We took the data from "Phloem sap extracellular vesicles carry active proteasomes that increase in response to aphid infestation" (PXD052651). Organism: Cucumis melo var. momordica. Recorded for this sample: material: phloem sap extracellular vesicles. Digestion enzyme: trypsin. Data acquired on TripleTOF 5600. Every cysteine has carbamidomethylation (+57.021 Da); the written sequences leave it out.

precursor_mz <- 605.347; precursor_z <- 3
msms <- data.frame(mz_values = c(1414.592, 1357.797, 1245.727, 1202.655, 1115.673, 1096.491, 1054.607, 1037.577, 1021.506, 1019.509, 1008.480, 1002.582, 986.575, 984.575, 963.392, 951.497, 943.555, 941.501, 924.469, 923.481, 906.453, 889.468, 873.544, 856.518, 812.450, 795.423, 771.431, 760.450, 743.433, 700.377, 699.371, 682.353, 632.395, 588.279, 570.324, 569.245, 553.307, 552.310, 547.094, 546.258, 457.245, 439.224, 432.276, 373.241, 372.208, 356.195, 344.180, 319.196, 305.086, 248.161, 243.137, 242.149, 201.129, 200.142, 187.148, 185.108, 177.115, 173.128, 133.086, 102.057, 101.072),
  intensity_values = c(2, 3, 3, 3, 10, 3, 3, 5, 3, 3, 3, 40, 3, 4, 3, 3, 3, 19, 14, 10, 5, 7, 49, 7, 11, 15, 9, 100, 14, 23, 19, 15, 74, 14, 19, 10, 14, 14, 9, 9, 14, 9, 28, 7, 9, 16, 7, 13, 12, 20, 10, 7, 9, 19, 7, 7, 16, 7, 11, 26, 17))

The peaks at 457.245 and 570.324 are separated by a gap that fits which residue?
Observed difference: 113.079. Matching residue: leucine or isoleucine (L/I). Residue mass: 113.084.

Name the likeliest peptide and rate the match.
NLQTLEIELQSLLATK
Certainty: 0.99

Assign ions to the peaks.
* 101.072 = imm. Q
* 200.142 = a2
* 242.149 = LQ internal
* 248.161 = y2
* 319.196 = y3
* 344.180 = TLE internal
* 356.195 = b3
* 432.276 = y4
* 439.224 = b4-H2O
* 457.245 = b4
* 552.310 = b5-H2O
* 553.307 = b5-NH3
* 570.324 = b5
* 632.395 = y6
* 682.353 = b6-NH3
* 699.371 = b6
* 743.433 = y7-NH3
* 760.450 = y7
* 795.423 = b7-NH3
* 812.450 = b7
* 856.518 = y8-NH3
* 873.544 = y8
* 923.481 = b8-H2O
* 924.469 = b8-NH3
* 941.501 = b8
* 984.575 = y9-H2O
* 1002.582 = y9
* 1115.673 = y10
* 1357.797 = y12

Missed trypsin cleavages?
Missed cleavages: none.

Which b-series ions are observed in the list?
b3, b4, b5, b6, b7 and b8.